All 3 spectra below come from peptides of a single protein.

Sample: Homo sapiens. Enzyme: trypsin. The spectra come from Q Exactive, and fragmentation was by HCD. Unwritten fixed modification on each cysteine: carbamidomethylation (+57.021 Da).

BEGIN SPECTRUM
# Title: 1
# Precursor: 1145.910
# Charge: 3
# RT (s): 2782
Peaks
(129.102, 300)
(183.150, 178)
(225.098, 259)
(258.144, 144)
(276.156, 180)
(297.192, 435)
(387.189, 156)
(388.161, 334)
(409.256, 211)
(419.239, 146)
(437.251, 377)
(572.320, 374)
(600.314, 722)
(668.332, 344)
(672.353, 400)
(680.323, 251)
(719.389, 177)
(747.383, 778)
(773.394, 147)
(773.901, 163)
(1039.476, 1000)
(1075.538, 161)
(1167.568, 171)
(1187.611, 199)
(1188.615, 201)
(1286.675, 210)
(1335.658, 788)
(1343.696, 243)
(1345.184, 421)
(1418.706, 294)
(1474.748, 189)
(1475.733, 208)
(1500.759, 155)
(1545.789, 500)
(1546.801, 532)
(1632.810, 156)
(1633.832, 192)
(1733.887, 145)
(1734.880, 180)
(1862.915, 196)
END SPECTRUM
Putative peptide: IVSHYFPLTEVGMVETSPLPAKPFN(deam)QFEEK
ID confidence: very likely
Fragment assignments: y2 (276.156); y5 (680.323); y8 (1039.476); y9 (1167.568); y11 (1335.658); y11(2+) (668.332); y13 (1545.789); y13(2+) (773.394); y14 (1632.810); y15 (1733.887); y16 (1862.915); y19(2+) (1075.538); y24(2+) (1345.184); y25(2+) (1418.706); b4 (437.251); b5 (600.314); b6 (747.383); b10 (1187.611); b11 (1286.675); b12 (1343.696); b12(2+) (672.353); b13 (1474.748); y1-18 (129.102); y2-18 (258.144); y3-18 (387.189); b4-18 (419.239); a4 (409.256); a5 (572.320); a6 (719.389); internal-SH (225.098); internal-PAK (297.192); internal-SHY (388.161); y13(2+) isotope (773.901); b10 isotope (1188.615); y13 isotope (1546.801); y15 isotope (1734.880)

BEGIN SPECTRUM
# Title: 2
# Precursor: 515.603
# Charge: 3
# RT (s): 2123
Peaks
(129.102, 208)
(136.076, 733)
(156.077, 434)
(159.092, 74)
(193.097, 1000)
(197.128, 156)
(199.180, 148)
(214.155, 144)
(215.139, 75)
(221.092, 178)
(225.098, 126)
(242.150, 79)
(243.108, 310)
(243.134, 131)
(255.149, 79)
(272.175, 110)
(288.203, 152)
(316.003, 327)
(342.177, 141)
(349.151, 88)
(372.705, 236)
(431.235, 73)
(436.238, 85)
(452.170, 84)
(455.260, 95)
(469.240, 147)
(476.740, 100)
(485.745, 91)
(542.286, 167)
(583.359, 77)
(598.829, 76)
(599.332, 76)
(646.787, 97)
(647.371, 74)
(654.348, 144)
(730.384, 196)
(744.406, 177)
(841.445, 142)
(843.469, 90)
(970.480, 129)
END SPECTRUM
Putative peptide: GYQLLEEEKIVSH
ID confidence: near certain
Fragment assignments: y1 (156.077); y2 (243.108); y3 (342.177); y4 (455.260); y5 (583.359); y7 (841.445); y8 (970.480); y8(2+) (485.745); y9(2+) (542.286); y10(2+) (598.829); b2 (221.092); b3 (349.151); y2-18 (225.098); y8-18(2+) (476.740); y11-17(2+) (654.348); a2 (193.097); internal-QL-28 (214.155); internal-LE-28 (215.139); internal-QL (242.150); internal-LE (243.134); imm. Y (136.076); y10(2+) isotope (599.332)

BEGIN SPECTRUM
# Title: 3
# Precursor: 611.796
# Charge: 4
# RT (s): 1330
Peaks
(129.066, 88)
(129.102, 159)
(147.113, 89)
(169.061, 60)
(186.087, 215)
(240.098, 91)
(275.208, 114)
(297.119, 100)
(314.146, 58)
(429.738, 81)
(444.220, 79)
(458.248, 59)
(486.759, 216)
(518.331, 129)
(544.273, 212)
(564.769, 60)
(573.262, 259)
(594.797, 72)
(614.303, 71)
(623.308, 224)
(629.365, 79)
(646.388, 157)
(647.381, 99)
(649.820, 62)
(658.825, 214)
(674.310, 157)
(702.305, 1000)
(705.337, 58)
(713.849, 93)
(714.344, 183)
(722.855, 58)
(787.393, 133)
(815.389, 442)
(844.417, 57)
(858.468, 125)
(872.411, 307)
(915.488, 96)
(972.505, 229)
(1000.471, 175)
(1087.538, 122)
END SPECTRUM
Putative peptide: SREAEELGQQAGTN(deam)GGPDQGSVKK
ID confidence: near certain
Fragment assignments: y1 (147.113); y2 (275.208); y5 (518.331); y6 (646.388); y8 (858.468); y8(2+) (429.738); y9 (915.488); y9(2+) (458.248); y10 (972.505); y10(2+) (486.759); y11 (1087.538); y11(2+) (544.273); y12(2+) (594.797); y13(2+) (623.308); y14(2+) (658.825); y15(2+) (722.855); b4 (444.220); b5 (573.262); b6 (702.305); b7 (815.389); b8 (872.411); b9 (1000.471); b10(2+) (564.769); y1-18 (129.102); y6-17 (629.365); y13-18(2+) (614.303); y14-18(2+) (649.820); y15-18(2+) (713.849); y15-17(2+) (714.344); a6 (674.310); a7 (787.393); a8 (844.417); internal-AG (129.066); internal-GQ (186.087); internal-GQQ (314.146)

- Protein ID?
  Gap junction alpha-8 protein (GJA8, P48165).

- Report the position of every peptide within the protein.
  SREAEELGQQAGTNGGPDQGSVKK (108-131), GYQLLEEEKIVSH (265-277), IVSHYFPLTEVGMVETSPLPAKPFNQFEEK (274-303).

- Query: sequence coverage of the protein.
  15%, that is 63 of 433 residues.